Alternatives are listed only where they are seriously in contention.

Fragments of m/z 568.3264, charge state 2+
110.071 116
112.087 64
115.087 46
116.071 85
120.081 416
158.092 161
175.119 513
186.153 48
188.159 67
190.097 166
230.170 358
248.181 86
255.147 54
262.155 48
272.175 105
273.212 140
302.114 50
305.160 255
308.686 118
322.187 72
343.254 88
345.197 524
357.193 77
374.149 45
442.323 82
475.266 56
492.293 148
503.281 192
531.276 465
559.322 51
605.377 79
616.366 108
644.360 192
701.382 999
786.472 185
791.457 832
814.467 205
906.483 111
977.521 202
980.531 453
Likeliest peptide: [+229.1629]-DWIGIFR (prob. 0.99)
Calculated monoisotopic mass: 1134.6389 Da
Error: -0.5 ppm
Explained intensity: 74%
Order not fixed by the main ion series: none
Labelled peaks:
| m/z | ion |
|---|---|
| 175.119 | y(1) |
| 322.187 | y(2) |
| 492.293 | y(4) |
| 605.377 | y(5) |
| 791.457 | y(6) |
| 345.197 | b(1) |
| 531.276 | b(2) |
| 644.360 | b(3) |
| 701.382 | b(4) |
| 814.467 | b(5) |
| 158.092 | y(1)-NH3 |
| 305.160 | y(2)-NH3 |
| 475.266 | y(4)-NH3 |
| 503.281 | a(2) |
| 616.366 | a(3) |
| 786.472 | a(5) |
| 559.322 | precursor-H2O²⁺ |
| 357.193 | int WIG |
| 112.087 | imm(R-NH3) |
| 120.081 | imm(F) |
| 230.170 | cleaved tag |

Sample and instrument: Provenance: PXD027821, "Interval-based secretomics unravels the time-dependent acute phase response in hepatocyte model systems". The sample material stems from Homo sapiens. The protease used was trypsin. Spectra from Q Exactive.